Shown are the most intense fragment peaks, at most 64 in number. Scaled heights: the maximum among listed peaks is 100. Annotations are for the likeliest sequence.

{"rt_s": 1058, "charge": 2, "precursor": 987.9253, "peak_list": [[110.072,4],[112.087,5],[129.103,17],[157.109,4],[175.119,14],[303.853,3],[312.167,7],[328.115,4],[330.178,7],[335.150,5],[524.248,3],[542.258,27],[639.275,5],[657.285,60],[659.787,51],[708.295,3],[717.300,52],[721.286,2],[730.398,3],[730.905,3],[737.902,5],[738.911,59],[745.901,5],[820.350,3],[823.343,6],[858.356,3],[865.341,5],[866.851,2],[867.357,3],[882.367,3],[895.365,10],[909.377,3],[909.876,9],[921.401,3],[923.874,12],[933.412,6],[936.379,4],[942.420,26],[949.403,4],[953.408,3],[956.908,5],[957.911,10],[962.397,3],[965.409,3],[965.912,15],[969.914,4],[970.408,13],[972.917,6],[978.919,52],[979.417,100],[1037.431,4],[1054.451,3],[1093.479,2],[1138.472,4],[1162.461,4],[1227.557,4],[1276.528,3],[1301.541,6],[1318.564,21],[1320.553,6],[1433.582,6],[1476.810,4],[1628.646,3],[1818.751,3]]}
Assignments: 175.119 -> y1 +R | 335.150 -> y2 +C[Carbamidomethyl] | 882.367 -> y7 | 953.408 -> y8 +A | 1054.451 -> y9 +T | 1318.564 -> y11 +YT | 659.787 -> y11++ | 1433.582 -> y12 +D | 717.300 -> y12++ | 823.343 -> y14++ +PD | 866.851 -> y15++ +S | 895.365 -> y16++ +G | 923.874 -> y17++ +G | 330.178 -> b4 | 542.258 -> b6 +PD | 657.285 -> b7 +D | 820.350 -> b8 +Y | 921.401 -> b9 +T | 1093.479 -> b11 +TA | 157.109 -> y1-H2O | 721.286 -> y5-NH3 | 865.341 -> y7-NH3 | 936.379 -> y8-NH3 | 1037.431 -> y9-NH3 | 1138.472 -> y10-NH3 | 1301.541 -> y11-NH3 | 708.295 -> y12-H2O++ | 1628.646 -> y14-NH3 | 312.167 -> b4-H2O | 524.248 -> b6-H2O | 639.275 -> b7-H2O | 978.919 -> p-H2O++ | 979.417 -> p-NH3++ | 328.115 -> internal PDD | 112.087 -> R-NH3 immonium | 867.357 -> y15++ M+1
First choice: KGGSPDDYTTAGSC[Carbamidomethyl]SRC[Carbamidomethyl]R - 0.99
Mods: carbamidomethylation on C14 and carbamidomethylation on C17
Molecular formula: C76H123N27O31S2
Precursor error: +2.1 ppm
Share of listed intensity explained: 69%
Bond coverage: 12 of 17
Observed mass: 1973.836 Da
Termini: one end was not made by the enzyme
Order not fixed by the main ion series: P5-D6, G12-R16

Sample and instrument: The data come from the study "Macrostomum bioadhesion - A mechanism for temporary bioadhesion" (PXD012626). The biological source of the sample is Macrostomum lignano. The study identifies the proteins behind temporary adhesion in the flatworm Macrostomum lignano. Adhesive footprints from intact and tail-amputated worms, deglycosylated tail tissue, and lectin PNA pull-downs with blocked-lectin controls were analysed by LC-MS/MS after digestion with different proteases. Recorded for this sample: strain: DV1; material: tail tissue; extract: deglycosylated. The protease used was Lys-N. The spectra come from Q Exactive, and fragmentation was by HCD.